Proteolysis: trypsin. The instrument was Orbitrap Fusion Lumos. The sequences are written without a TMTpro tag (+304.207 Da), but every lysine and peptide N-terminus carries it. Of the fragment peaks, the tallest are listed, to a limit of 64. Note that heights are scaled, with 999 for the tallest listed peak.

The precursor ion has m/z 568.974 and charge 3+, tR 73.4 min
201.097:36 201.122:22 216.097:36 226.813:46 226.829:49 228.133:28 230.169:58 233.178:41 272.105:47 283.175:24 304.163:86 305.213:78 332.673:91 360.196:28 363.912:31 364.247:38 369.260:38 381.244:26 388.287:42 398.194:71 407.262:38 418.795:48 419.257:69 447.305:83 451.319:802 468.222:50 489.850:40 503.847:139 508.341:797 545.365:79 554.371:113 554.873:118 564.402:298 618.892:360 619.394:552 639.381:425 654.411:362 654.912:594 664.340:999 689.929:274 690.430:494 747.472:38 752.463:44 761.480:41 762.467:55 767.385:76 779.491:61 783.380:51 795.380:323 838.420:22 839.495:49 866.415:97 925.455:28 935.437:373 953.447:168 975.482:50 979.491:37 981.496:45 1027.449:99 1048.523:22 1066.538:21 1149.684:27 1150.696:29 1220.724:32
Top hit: NMGGMASLMGK
Match confidence: firm, 99%
Matched intensity: 47% | Bonds covered: 8 of 10
Fragment matches:
451.319: y1
508.341: y2
639.381: y3
752.463: y4
839.495: y5
419.257: b1
664.340: b4
795.380: b5
866.415: b6
953.447: b7
1066.538: b8
935.437: b7-H2O
1048.523: b8-H2O
767.385: a5
838.420: a6
925.455: a7
201.122: internal SL
305.213: tag ion